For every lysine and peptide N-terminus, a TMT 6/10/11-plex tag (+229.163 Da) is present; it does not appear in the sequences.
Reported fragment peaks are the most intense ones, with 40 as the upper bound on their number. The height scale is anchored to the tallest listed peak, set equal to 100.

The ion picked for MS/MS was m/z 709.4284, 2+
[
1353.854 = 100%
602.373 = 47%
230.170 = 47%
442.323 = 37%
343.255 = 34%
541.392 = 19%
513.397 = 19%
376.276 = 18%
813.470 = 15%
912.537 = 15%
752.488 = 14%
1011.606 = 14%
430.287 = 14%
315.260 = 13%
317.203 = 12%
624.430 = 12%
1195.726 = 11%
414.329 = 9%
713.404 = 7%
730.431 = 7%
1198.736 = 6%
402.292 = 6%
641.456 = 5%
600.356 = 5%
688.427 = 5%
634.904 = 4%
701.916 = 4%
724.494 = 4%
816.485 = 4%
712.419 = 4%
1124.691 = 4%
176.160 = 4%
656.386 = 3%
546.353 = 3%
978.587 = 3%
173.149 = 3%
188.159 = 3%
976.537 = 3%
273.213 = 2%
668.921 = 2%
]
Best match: LVVM[Oxidation]QPEK
P(correct): 99%
Calculated monoisotopic mass: 1416.8416 Da
Mass error: +0.4 ppm
Share of listed intensity explained: 64%
Bonds covered: 6 of 7
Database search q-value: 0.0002
Precursor neutral mass: 1416.842 Da
Labelled peaks: y1 (376.28), y3 (602.37), y4 (730.43), y6 (976.54), b1 (343.26), b2 (442.32), b3 (541.39), b4 (688.43), b5 (816.49), y4-H2O (712.42), y4-NH3 (713.40), y5-CH4SO (813.47), y6-CH4SO (912.54), y7-CH4SO (1011.61), b4-CH4SO (624.43), b5-CH4SO (752.49), b7-CH4SO (978.59), a1 (315.26), a2 (414.33), a3 (513.40), whole tag (230.17)

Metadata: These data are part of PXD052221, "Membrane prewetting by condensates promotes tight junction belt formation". Sample organism: Canis lupus familiaris. Sample details: strain: MDCK-II. Cleavage enzyme: trypsin. Mass spectrometer used: Orbitrap Fusion Lumos.